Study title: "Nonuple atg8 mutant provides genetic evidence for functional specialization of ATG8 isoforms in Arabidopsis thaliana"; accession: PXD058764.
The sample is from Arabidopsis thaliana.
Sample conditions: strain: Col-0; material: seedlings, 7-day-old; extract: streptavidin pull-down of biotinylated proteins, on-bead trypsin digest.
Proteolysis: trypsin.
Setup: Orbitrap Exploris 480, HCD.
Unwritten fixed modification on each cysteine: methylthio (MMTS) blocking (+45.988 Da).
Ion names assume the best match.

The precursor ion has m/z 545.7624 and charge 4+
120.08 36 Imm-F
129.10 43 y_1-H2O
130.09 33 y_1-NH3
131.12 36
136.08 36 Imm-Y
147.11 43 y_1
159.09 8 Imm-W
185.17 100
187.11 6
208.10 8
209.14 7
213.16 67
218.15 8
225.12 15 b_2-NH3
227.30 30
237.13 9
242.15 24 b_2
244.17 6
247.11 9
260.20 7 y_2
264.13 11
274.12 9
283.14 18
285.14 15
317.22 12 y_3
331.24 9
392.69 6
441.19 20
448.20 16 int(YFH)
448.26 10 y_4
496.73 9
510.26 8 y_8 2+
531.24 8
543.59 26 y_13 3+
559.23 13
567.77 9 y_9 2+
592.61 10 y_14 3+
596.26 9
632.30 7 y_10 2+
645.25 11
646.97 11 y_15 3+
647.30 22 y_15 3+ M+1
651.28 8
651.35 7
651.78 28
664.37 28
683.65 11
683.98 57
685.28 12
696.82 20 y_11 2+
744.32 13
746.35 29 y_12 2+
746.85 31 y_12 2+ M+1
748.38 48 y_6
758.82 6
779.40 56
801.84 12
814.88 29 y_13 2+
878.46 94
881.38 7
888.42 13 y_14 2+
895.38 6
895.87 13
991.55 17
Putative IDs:
1. LQYFHVEEDRN(+0.98)WNMGIK, probability 0.75
2. LQYFHVEEDRNWN(+0.98)MGIK, probability 0.20